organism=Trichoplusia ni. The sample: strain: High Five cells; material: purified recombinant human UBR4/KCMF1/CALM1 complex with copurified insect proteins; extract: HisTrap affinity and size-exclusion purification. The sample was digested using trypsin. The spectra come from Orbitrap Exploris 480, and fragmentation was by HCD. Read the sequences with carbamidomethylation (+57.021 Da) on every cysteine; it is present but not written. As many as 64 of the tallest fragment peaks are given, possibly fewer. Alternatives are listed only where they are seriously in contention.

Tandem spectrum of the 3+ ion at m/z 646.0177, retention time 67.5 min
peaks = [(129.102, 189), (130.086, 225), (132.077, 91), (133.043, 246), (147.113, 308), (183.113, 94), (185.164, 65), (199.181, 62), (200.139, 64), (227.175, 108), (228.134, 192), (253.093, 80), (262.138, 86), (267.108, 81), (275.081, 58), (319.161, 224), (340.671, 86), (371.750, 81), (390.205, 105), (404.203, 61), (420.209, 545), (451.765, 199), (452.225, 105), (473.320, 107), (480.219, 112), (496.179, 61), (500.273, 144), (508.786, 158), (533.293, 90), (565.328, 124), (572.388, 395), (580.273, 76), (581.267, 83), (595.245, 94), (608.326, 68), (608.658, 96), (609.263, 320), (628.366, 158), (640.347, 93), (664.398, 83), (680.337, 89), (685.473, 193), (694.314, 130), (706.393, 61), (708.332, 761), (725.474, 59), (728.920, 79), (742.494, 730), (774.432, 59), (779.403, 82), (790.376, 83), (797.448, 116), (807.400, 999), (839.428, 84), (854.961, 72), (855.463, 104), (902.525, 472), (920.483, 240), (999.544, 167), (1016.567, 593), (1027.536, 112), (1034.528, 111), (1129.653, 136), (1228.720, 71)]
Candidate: LNDHEVVINCGIVRGLK
Estimated probability: 0.99
Modified residues: only the fixed ones | Molecular formula: C83H142N26O25S | Monoisotopic mass: 1935.0360 Da | Bonds covered: 14 of 16 | Protein: Protein enabled (LOC113505047, A0A7E5WRE6) | Protein's organism: Trichoplusia ni
Peak identities: 129.10 y1-H2O | 130.09 y1-NH3 | 133.04 C(cam) immonium | 147.11 y1 | 200.14 a2 | 228.13 b2 | 253.09 int DH | 267.11 int HE | 275.08 int NC | 371.75 y7 2+ | 404.20 b7 2+ | 451.77 y8 2+ | 452.23 a4 | 473.32 y4 | 480.22 b4 | 496.18 int NDHE | 500.27 y9-NH3 2+ | 508.79 y9 2+ | 565.33 y10 2+ | 572.39 y5 | 581.27 a5 | 608.33 y16 3+ | 608.66 y16 3+ isotope | 609.26 b5 | 640.35 p-NH3 3+ | 664.40 y12 2+ | 680.34 a6 | 685.47 y6 | 708.33 b6 | 728.92 y13 2+ | 742.49 y7 | 779.40 a7 | 790.38 b7-NH3 | 797.45 y14 2+ | 807.40 b7 | 854.96 y15 2+ | 855.46 y15 2+ isotope | 902.53 y8 | 920.48 b8 | 999.54 y9-NH3 | 1016.57 y9 | 1034.53 b9 | 1129.65 y10 | 1228.72 y11